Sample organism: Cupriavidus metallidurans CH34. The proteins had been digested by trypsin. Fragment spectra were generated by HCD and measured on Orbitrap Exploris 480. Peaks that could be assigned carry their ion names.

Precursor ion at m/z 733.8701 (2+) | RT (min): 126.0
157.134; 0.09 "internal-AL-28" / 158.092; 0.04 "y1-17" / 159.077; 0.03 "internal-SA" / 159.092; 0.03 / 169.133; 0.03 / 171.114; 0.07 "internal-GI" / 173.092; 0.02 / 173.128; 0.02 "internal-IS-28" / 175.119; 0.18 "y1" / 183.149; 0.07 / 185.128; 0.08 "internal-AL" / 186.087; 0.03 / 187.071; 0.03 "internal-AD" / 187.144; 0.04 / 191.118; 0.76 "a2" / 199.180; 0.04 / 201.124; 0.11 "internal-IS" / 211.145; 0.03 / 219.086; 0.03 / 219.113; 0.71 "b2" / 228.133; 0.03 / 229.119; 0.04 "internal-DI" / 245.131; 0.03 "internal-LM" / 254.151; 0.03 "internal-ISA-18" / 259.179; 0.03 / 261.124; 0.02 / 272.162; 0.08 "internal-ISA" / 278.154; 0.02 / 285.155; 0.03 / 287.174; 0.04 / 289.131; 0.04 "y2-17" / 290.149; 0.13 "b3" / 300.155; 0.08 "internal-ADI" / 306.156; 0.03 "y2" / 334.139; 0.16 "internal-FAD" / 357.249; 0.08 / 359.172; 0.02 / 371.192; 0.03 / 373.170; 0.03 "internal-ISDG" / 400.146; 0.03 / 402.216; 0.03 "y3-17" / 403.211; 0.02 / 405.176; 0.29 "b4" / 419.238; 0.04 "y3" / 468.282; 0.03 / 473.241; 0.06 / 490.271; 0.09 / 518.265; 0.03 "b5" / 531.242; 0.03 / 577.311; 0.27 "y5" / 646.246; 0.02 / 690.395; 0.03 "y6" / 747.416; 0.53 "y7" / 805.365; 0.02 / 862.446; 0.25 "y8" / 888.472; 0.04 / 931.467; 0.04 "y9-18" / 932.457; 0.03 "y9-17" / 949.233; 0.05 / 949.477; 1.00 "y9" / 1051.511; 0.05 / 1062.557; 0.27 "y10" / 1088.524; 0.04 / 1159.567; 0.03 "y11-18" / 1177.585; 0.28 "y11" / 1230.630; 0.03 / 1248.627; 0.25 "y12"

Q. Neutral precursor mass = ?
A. The neutral mass is 1465.726 Da, from (m/z − 1.00728) × 2.

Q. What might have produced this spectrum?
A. AFADISDGISALMR - very strong